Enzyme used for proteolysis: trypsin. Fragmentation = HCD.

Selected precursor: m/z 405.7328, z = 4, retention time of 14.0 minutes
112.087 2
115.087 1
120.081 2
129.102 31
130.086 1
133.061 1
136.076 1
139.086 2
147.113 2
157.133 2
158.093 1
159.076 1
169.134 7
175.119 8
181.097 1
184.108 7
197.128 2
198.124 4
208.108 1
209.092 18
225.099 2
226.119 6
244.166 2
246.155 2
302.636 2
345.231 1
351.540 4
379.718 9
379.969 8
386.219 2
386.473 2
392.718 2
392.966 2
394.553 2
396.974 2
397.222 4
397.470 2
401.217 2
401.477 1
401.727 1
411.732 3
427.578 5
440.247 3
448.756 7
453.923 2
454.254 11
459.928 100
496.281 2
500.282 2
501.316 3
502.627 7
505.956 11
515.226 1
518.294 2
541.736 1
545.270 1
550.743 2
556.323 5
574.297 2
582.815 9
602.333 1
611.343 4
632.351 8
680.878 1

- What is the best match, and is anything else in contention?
  NKPVERPSRPQVGR
Probability: 99%

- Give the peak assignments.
  112.087 → Imm-R-17
158.093 → y1-17
169.134 → int. PV-28
175.119 → y1
197.128 → int. PV
226.119 → b2-17
351.540 → y9^3+
394.553 → y10^3+
401.477 → precursor-17^4+
401.727 → precursor-17^4+ M+1
427.578 → y11^3+
440.247 → y8-17^2+
448.756 → y8^2+
459.928 → y12^3+
502.627 → y13^3+
518.294 → y9-17^2+
556.323 → y5
582.815 → y10-17^2+
632.351 → y11-17^2+
680.878 → y12-17^2+

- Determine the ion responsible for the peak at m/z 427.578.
  Ion: y11^3+. m/z: 427.578. Corresponds to the last 11 residues (VERPSRPQVGR), charge 3+.

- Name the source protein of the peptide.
  Hematopoietic lineage cell specific protein (EmuJ_000936900, A0A068YEF2), residues 228 to 241.

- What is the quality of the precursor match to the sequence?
  Since the calculated m/z is 405.7327, the error works out to +0.3 ppm.

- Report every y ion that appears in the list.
  y1, y5, y8, y9, y10, y11, y12 and y13.